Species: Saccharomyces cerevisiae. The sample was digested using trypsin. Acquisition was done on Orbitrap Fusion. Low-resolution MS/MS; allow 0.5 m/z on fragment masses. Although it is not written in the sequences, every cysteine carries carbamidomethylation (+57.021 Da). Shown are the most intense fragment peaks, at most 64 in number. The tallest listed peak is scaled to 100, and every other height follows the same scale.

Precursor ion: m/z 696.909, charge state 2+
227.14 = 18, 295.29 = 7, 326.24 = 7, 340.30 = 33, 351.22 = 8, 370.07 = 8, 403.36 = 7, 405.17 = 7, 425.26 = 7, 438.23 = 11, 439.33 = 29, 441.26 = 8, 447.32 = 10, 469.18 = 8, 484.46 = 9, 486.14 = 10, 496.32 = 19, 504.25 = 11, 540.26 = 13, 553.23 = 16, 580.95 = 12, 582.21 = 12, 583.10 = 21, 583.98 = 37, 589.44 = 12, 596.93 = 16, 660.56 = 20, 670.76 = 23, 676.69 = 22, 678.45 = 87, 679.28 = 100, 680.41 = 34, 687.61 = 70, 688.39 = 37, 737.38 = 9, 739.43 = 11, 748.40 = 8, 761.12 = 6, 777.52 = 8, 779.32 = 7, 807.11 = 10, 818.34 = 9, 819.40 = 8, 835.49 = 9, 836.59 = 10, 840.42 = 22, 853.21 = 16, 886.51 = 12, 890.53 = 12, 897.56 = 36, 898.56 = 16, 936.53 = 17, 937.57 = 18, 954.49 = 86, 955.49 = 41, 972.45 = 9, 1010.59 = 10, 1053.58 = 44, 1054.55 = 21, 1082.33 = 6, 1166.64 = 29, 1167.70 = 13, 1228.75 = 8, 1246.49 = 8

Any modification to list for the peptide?
The answer is no.

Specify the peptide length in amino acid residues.
Number of residues: 14.

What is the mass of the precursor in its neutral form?
1391.803 Da [(m/z − 1.00728) × 2].

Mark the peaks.
351.22 y3 +GFK
438.23 y4 +S
739.43 y7 +TSI
840.42 y8 +T
897.56 y9 +G
954.49 y10 +G
1053.58 y11 +V
1166.64 y12 +I
583.98 y12 2+
227.14 b2 +II
340.30 b3 +I
439.33 b4 +V
496.32 b5 +G
553.23 b6 +G
737.38 b8-H2O
937.57 b10-H2O
1228.75 b13-H2O
687.61 precursor-H2O 2+
898.56 y9 isotope
1054.55 y11 isotope
1167.70 y12 isotope

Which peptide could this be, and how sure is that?
IIIVGGTTSISGFK (prob. 0.99)

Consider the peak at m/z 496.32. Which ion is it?
Peak at m/z 496.32, assigned b5: the first 5 residues (IIIVG), charge 1+.

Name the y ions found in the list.
y3, y4, y7, y8, y9, y10, y11 and y12.